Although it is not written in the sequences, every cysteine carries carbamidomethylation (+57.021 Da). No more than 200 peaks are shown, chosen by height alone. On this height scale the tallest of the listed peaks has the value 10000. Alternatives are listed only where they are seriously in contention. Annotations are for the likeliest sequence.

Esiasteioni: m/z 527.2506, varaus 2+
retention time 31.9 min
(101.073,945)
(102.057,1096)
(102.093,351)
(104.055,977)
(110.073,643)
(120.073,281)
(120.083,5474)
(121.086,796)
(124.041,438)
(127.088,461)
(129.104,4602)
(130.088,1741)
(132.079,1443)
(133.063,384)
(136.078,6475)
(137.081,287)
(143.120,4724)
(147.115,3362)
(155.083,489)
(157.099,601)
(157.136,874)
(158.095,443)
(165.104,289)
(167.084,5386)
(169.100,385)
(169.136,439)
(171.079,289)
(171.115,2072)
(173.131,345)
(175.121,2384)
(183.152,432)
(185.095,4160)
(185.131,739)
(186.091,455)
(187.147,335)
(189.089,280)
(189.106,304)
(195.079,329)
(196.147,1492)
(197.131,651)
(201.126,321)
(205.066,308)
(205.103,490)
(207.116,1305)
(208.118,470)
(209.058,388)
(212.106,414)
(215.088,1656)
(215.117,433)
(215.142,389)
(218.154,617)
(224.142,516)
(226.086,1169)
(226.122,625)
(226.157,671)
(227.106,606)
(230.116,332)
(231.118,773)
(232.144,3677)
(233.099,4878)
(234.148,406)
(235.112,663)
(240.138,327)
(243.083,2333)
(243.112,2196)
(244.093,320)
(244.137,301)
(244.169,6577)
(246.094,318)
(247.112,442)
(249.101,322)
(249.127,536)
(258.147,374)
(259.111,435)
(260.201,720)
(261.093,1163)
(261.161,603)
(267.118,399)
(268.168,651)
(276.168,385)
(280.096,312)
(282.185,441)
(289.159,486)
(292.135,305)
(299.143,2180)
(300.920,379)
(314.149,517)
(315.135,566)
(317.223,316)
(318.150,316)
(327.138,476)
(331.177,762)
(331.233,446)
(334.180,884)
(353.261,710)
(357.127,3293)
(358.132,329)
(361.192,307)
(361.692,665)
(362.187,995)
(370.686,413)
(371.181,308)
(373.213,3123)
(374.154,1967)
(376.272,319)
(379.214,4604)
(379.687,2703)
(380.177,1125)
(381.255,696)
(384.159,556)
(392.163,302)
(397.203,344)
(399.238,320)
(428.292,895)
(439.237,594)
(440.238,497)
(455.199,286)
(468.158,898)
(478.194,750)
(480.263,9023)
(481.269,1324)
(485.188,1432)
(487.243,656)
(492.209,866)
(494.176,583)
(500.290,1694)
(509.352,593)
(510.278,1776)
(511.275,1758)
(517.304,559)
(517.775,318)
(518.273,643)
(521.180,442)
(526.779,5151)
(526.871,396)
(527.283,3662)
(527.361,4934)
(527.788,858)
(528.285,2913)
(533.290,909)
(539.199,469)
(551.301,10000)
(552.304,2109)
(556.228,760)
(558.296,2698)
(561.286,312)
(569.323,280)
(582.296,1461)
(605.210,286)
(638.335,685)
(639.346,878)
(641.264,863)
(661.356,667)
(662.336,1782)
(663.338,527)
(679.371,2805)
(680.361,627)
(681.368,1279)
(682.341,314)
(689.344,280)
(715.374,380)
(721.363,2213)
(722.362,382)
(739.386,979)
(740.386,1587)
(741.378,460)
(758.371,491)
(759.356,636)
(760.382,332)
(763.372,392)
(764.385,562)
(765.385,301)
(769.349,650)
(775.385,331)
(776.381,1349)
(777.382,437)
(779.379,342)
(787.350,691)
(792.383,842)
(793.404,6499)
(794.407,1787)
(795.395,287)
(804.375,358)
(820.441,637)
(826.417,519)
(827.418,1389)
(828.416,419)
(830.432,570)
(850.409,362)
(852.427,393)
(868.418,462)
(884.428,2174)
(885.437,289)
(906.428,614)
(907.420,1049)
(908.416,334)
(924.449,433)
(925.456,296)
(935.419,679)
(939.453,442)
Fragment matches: 551.301 [y5], 480.263 [y4], 793.404 [y7], 120.083 [Imm-F], 233.099 [a2], 379.214 [y3], 232.144 [y2], 357.127 [b3-H2O], 175.121 [y1], 243.083 [b2-H2O], 552.304 [y5 13C], 374.154 [internal-MNQ], 794.407 [y7 13C], 662.336 [y6-NH3], 485.188 [b4-H2O], 776.381 [y7-NH3], 481.269 [y4 13C], 261.093 [b2], 102.057 [a1], 907.420 [y8-NH3], 362.187 [y3-NH3], 104.055 [Imm-M], 101.073 [Imm-Q], 533.290 [y5-H2O], 121.086 [Imm-F 13C], 331.177 [y6-H2O++], 556.228 [b5-H2O], 661.356 [y6-H2O], 663.338 [y6-NH3 13C], 314.149 [internal-NQA], 158.095 [y1-NH3], 777.382 [y7-NH3 13C], 215.117 [y2-NH3], 924.449 [y8], 397.203 [y7++], 908.416 [y8-NH3 13C], 358.132 [b3-H2O 13C], 925.456 [y8 13C]
Putative peptide: EMNQATFGR
Confidence: 99%
Modifications: none | Elemental formula: C43H68N14O15S | Calculated monoisotopic mass: 1052.4709 Da | Precursor mass error: +14.9 ppm | Intensity explained: 33% | Backbone bonds with an ion: 7 of 8 | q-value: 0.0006 | From protein: Alpha,alpha-phosphotrehalase (treC, A0AAW9K4P6) | Taxon: Carnobacterium maltaromaticum

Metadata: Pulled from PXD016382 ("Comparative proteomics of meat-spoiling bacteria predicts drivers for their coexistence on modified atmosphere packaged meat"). The sample: material: bacterial cells; medium: meat simulation medium; time: exponential growth phase. Proteins were cut into peptides with trypsin. Instrument: Q Exactive HF-X, HCD.